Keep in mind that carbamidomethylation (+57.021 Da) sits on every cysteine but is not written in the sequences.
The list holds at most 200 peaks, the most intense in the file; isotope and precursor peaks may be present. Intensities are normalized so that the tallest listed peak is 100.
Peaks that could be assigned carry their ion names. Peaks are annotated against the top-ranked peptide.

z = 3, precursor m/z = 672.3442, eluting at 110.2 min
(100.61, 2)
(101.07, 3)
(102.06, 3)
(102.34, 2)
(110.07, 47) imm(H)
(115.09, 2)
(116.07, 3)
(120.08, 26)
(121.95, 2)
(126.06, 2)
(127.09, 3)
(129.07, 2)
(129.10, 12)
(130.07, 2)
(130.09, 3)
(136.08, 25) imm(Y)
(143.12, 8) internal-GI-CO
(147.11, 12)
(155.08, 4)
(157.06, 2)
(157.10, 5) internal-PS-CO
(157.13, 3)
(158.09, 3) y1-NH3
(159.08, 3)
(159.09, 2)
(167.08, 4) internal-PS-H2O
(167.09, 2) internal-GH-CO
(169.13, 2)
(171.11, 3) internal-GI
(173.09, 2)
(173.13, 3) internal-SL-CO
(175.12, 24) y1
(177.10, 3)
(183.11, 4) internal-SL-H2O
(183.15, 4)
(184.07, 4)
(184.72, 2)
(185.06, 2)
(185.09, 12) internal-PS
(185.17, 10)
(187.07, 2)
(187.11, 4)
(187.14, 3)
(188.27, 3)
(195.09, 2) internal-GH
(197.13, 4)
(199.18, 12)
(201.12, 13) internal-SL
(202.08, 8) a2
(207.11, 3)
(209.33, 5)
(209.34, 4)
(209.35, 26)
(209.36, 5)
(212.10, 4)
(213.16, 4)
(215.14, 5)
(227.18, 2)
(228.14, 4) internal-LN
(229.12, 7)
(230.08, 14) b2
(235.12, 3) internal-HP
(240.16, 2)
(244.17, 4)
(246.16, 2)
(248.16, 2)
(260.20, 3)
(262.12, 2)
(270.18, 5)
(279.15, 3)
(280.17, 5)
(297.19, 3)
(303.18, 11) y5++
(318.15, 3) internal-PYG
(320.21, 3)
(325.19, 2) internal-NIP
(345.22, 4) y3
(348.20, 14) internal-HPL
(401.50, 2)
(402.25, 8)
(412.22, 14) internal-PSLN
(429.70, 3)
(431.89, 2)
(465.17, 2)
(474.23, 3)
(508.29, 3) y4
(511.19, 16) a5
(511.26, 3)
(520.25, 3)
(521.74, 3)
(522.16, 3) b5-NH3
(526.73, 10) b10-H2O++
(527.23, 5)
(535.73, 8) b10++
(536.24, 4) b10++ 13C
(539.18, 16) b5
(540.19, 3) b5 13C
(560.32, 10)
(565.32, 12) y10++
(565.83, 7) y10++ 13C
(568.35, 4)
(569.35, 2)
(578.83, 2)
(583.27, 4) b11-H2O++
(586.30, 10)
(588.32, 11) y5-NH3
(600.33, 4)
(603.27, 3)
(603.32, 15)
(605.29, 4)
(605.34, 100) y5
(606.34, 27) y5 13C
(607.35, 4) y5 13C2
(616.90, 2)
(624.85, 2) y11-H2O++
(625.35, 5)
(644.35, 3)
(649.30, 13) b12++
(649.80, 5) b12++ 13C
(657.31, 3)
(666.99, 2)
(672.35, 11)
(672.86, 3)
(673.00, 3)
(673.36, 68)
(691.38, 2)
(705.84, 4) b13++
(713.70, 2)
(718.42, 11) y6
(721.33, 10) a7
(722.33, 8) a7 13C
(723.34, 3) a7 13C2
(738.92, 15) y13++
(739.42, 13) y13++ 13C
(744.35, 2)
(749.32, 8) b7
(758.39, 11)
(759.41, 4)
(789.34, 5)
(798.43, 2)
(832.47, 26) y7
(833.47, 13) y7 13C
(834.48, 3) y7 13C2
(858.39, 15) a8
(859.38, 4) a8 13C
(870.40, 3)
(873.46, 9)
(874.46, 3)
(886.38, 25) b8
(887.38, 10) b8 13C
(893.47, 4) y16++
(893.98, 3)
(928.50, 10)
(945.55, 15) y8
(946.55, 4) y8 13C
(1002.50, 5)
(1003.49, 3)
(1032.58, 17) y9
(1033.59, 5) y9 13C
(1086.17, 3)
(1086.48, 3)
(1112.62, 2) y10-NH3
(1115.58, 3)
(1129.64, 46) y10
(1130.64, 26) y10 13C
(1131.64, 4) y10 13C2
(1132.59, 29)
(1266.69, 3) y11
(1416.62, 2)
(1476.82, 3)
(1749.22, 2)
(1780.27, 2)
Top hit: NDDGHPLHPSLNIPYGIR
Match confidence: very strong
Modifications: none
Chemical formula: C89H135N27O27
Mass error: +4.3 ppm
Bond coverage: 12 of 17
From protein: Proline-rich protein 27 (PRR27, Q6MZM9)
Position in protein: 28-45
Stretches of unproven order: N1-D2, D3-H5, P6-L7, G16-I17

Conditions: Origin (species): Homo sapiens. The technique used to fragment the peptides was HCD.